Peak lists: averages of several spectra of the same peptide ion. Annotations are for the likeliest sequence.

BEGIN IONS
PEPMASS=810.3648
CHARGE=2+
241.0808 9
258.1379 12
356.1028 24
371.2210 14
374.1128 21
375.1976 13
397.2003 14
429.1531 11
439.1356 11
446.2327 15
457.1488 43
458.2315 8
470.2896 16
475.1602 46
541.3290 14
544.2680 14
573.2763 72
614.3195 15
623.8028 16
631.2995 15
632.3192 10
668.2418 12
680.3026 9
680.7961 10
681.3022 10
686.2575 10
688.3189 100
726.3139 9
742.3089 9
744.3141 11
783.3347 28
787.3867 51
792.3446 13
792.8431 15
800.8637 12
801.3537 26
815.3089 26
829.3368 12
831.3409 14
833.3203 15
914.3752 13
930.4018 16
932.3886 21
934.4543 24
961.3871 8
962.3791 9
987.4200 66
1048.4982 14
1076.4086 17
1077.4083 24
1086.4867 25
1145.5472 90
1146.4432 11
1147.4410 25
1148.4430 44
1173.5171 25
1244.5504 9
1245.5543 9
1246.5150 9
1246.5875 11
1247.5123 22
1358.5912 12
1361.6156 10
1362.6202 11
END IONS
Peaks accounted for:
- y3 +YSK, 397.2003
- y4 +F, 544.2680
- y5 +S, 631.2995
- y6 +G, 688.3189
- y7 +V, 787.3867
- y8 +F, 934.4543
- y9 +N, 1048.4982
- y10 +P, 1145.5472
- y10(2+), 573.2763
- y11 +T, 1246.5875
- y11(2+), 623.8028
- y12 +D, 1361.6156
- b3 +EED, 374.1128
- b4 +T, 475.1602
- b6 +PN, 686.2575
- b7 +F, 833.3203
- b8 +V, 932.3886
- b2-H2O, 241.0808
- b3-H2O, 356.1028
- b4-H2O, 457.1488
- b6-H2O, 668.2418
- b7-H2O, 815.3089
- b8-H2O, 914.3752
- precursor-H2O(2+), 801.3537
- internal PNFV, 458.2315
- y12 13C, 1362.6202
Likeliest peptide: EEDTPNFVGSFYSK (confident)
PTMs: none
Chemical formula: C73H102N16O26
Residues the ladder does not order: Y12-K14

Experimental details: Sample organism: Zea mays. Ions fragmented via CID.